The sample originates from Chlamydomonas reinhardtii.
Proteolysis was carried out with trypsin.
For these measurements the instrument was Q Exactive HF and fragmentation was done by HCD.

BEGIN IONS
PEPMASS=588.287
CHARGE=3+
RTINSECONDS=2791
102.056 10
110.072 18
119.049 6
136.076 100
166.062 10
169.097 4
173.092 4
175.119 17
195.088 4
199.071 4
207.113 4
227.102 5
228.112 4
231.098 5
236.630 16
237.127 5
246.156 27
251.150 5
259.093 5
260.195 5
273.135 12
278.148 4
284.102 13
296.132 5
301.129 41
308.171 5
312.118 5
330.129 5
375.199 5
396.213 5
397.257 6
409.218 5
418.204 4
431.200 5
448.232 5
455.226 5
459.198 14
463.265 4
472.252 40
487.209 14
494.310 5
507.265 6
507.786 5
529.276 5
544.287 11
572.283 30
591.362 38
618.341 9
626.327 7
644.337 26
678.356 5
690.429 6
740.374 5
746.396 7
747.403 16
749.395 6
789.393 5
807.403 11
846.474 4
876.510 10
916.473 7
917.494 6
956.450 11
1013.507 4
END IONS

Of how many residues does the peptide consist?
Residue count: 16.

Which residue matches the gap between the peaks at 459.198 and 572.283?
Observed difference: 113.085. Matching residue: leucine or isoleucine (L/I). Residue mass: 113.084.

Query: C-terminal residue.
R = arginine.

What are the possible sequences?
  YTGHIPASEYATPEAR [99%]

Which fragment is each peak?
* 136.08 = immonium Y
* 472.25 = y4
* 572.28 = b5
* 246.16 = y2
* 644.34 = y6
* 110.07 = immonium H
* 175.12 = y1
* 236.63 = y4++
* 459.20 = b4
* 956.45 = b9
* 807.40 = y7
* 544.29 = a5
* 102.06 = immonium E
* 626.33 = y6-H2O
* 375.20 = y3
* 455.23 = y4-NH3
* 227.10 = int PE
* 308.17 = int GHI
* 789.39 = y7-H2O
* 251.15 = int HI
* 740.37 = b7
* 409.22 = int TGHI
* 278.15 = y5-H2O++
* 173.09 = int AT
* 195.09 = int GH
* 169.10 = int PA
Likely interfering peptide: YHWVPPHLK (2+, m/z 588.82): y2 260.20, b2 301.13, y3 397.26, b3 487.21, y4 494.31, y5 591.36, y6 690.43, y7 876.51